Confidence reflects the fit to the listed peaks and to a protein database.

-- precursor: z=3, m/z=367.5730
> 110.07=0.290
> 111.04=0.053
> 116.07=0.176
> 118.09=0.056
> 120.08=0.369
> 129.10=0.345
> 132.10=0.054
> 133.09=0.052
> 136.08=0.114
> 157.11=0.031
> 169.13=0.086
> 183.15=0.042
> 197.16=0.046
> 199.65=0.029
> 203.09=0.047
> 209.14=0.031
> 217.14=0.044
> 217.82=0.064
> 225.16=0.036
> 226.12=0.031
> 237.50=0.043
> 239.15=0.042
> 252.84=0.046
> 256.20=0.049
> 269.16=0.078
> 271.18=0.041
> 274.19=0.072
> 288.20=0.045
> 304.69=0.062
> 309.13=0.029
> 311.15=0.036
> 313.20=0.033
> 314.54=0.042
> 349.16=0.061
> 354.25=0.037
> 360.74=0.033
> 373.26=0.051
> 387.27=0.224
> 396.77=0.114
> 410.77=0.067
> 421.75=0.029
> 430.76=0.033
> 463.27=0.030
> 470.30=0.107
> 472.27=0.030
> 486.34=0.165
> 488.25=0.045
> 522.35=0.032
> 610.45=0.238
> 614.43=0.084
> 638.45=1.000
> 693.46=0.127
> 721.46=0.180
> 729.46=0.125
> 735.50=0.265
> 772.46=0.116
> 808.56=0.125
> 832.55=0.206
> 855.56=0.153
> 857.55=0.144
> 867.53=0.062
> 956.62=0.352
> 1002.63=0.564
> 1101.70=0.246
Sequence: RRLIVPPHL
Assignment confidence: very high
Modifications: none
Molecular formula: C51H89N17O10
Calculated monoisotopic mass: 1099.6978 Da
Intensity explained: 29%
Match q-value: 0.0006
Protein match: Peptidyl-prolyl cis-trans isomerase FKBP10 (FKBP10, Q96AY3)
Location: 115-123
Species: Homo sapiens
Residues the ladder does not order: L3-V5
Explained peaks: imm(H) 110.07, y1 132.10, b2^2 157.11, y2 269.16, y4 463.27, b4-NH3 522.35, a5 610.45, b5 638.45, b6 735.50, b7 832.55
Likely interfering peptide: KLMDKVVRL, charge 3, m/z 367.90; its peaks: y2 288.20, y3 387.27, y4 486.34, b4 488.25, y5 614.43, y6 729.46

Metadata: This sample is of Homo sapiens origin. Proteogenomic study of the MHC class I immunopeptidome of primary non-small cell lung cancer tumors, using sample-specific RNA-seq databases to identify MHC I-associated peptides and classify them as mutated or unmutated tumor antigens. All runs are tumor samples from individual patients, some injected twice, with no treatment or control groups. Recorded for this sample: material: lung tumor tissue; clinical group: non-small cell lung carcinoma; extract: MHC class I immunoprecipitation (W6/32), eluted peptides. The workflow contained no protease digestion step. Mass spectrometer used: orbitrap.